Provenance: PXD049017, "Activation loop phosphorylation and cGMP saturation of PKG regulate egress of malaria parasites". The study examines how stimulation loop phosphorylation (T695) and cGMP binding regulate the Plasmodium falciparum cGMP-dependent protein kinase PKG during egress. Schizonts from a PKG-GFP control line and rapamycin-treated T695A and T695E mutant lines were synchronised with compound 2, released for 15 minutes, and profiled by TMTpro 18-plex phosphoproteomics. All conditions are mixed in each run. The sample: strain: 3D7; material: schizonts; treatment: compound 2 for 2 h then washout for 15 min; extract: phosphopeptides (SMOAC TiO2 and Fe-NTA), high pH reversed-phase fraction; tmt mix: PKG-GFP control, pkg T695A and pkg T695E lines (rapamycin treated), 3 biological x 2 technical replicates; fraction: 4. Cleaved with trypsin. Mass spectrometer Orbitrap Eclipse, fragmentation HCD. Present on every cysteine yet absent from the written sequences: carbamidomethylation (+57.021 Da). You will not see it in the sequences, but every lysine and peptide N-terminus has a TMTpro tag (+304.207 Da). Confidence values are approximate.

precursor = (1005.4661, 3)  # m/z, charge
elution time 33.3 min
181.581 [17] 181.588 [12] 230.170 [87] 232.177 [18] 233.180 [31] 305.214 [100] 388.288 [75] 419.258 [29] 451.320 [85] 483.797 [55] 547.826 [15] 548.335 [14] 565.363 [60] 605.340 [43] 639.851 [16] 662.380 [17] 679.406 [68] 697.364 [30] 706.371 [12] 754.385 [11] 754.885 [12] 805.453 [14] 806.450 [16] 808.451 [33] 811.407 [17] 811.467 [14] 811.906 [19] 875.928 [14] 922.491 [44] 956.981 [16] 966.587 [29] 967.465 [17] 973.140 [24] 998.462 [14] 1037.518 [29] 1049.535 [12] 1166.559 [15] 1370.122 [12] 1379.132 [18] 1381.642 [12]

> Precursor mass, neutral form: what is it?
From (m/z − 1.00728) × 3 we get 3013.376 Da.

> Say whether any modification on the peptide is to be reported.
Yes, the peptide is modified: phosphorylation on S6.

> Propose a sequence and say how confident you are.
#1 NKDQDS[Phospho]DNNEEDNENNK, firm, 99%

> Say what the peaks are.
whole tag 305.21, b1 419.26, y1 451.32, b3 2+ 483.80, b4 2+ 547.83, y2-NH3 548.34, y2 565.36, b5 2+ 605.34, b6-H3PO4 2+ 639.85, y3-NH3 662.38, y3 679.41, b7-H3PO4 2+ 697.36, b8-H3PO4 2+ 754.39, b8-H3PO4 2+ M+1 754.89, y4 808.45, b9-H3PO4 2+ 811.41, b9-H3PO4 2+ M+1 811.91, b10-H3PO4 2+ 875.93, y5 922.49, b3 966.59, y6 1037.52, y7 1166.56

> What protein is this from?
GYF domain-containing protein (PF3D7_1031600, Q8IJ89), residues 798 to 814.

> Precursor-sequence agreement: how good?
Against the calculated m/z of 1005.4646, the error is +1.5 ppm.

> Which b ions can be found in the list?
b1, b3, b4 and b5.